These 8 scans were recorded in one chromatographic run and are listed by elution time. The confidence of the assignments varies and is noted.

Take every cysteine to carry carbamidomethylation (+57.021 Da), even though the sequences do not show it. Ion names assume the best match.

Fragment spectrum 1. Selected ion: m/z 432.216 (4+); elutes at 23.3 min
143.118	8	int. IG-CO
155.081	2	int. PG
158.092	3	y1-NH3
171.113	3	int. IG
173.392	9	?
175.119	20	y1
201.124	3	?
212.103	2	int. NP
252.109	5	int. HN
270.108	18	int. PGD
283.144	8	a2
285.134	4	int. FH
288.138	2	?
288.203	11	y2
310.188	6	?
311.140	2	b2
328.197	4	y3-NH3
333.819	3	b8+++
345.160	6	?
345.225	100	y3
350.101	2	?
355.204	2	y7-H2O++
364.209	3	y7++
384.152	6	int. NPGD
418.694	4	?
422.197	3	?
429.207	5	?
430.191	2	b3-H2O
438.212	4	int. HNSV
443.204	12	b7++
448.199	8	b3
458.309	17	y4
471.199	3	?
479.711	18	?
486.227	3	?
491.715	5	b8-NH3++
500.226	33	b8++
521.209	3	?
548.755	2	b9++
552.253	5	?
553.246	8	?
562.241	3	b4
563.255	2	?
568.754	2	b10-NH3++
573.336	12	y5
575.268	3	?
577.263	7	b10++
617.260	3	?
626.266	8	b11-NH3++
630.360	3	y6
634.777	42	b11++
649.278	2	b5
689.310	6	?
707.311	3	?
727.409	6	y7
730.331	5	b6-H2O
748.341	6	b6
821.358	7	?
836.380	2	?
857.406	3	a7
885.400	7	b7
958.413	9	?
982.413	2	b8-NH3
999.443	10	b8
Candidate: YFHNSVHNPGDIGIR
Assignment confidence: near certain, 99%
Backbone bonds with an ion: 13 of 14

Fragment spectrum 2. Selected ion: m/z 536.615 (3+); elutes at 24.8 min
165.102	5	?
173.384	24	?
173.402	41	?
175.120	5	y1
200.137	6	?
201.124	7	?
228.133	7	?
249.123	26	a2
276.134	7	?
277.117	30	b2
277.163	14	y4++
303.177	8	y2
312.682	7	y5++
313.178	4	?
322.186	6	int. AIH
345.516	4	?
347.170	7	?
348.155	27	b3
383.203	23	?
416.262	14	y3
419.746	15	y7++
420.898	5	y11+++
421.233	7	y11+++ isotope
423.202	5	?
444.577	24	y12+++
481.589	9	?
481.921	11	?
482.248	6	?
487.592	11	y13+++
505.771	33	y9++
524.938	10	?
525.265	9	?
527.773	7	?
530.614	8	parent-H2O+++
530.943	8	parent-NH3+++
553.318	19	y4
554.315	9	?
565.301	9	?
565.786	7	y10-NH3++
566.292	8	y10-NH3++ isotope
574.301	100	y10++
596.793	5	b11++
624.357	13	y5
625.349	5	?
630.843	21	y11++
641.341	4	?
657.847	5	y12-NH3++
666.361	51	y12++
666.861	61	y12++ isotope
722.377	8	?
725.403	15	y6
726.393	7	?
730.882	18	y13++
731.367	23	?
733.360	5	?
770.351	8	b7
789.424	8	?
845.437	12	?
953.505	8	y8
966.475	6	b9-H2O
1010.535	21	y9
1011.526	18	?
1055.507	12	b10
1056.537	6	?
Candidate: FQ[Deamidated]AIHGDLTAHIQR
Assignment confidence: near certain, 99%
Backbone bonds with an ion: 13 of 13

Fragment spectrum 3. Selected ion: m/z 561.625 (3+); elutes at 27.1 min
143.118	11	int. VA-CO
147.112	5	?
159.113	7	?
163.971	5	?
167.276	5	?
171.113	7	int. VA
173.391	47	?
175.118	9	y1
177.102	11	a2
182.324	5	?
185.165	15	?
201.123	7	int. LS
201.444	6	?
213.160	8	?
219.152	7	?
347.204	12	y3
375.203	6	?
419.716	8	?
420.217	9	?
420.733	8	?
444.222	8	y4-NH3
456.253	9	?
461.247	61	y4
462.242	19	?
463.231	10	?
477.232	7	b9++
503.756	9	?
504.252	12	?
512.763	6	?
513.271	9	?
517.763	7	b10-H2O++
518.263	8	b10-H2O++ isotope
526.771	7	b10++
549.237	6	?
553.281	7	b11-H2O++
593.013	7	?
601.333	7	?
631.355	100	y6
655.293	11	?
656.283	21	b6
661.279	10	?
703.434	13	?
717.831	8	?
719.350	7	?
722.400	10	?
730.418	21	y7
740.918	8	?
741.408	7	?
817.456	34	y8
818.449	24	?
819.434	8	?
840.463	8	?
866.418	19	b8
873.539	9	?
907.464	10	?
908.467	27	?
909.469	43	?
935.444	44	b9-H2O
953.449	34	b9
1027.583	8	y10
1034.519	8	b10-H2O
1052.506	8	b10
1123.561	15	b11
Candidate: GFANHQ[Deamidated]PLSVAVNATR
Assignment confidence: toss-up, 50%
Could also be: GFAN[Deamidated]HQPLSVAVNATR [toss-up, 45%]
The site of the modification is ambiguous.

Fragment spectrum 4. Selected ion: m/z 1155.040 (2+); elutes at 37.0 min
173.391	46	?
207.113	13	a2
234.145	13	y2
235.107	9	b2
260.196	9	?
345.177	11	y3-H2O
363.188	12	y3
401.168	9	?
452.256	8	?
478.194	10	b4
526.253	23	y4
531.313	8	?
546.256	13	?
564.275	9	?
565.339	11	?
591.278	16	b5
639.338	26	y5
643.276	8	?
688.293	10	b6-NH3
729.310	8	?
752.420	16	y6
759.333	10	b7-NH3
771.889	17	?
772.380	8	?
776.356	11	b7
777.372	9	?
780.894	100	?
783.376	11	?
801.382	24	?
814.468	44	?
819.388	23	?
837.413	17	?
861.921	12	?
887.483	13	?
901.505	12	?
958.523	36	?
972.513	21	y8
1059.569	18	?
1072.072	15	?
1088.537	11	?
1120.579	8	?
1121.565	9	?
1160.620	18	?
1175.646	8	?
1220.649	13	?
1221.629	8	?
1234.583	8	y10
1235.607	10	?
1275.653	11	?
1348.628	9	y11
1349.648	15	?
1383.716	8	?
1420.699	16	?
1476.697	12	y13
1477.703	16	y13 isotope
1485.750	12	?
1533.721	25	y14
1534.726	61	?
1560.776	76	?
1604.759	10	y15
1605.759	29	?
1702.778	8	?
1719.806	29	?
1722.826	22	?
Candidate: AYENLNAGGANFDGYILYQ[Deamidated]SK
Assignment confidence: near certain, 99%
Backbone bonds with an ion: 14 of 20

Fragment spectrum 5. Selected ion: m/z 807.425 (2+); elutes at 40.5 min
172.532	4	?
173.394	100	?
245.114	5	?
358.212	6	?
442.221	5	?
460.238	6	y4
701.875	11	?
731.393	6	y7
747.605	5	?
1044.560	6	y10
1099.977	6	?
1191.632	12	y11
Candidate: PDPIFAEIASLPSEK
Assignment confidence: very likely, 90%
Backbone bonds with an ion: 4 of 14

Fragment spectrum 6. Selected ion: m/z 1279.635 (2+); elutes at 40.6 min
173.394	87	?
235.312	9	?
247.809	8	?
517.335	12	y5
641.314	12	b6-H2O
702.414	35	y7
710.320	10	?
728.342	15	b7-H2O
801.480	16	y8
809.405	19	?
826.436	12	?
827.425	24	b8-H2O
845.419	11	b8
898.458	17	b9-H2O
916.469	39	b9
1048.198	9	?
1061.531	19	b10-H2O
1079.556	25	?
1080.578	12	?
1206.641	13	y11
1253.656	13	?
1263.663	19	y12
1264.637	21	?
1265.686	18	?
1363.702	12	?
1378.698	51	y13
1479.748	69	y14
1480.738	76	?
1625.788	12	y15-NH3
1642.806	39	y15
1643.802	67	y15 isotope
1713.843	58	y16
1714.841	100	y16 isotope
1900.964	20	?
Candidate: N[Deamidated]LLTSESVAYTN[Deamidated]GQNYVNATGLVK
Assignment confidence: likely, 80%
Could also be: N[Deamidated]LLTSESVAYTNGQN[Deamidated]YVNATGLVK [long shot, 10%]; none of these [long shot, 10%]
The site of the modification is ambiguous.

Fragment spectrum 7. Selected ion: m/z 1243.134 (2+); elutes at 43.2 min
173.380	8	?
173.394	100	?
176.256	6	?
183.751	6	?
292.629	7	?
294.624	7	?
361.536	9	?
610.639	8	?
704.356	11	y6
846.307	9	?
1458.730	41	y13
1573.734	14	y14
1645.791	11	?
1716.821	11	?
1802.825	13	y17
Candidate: IAQVASISAADPEVGQMISEAIER
Assignment confidence: toss-up, 60%
Could also be: none of these [toss-up, 40%]

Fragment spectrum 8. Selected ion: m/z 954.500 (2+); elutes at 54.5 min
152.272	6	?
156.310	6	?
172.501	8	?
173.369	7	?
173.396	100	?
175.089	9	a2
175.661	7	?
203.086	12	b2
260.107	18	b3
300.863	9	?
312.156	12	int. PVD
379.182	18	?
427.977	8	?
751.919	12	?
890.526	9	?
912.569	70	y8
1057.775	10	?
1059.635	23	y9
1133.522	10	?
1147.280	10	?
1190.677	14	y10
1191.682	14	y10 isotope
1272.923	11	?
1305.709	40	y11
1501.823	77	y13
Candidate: AMGFPVDMFPVLFAIPR
Assignment confidence: very likely, 90%
Backbone bonds with an ion: 7 of 16

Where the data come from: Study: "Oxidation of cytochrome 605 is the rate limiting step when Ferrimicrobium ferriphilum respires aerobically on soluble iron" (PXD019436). The sample material stems from Ferrimicrobium acidiphilum DSM 19497. The sample: run type: fraction series; strain: DSM 19497; material: cells; fraction: basic reverse phase fraction 10. For digestion, trypsin was used. The measurements used Orbitrap Fusion as the mass spectrometer and HCD for fragmentation.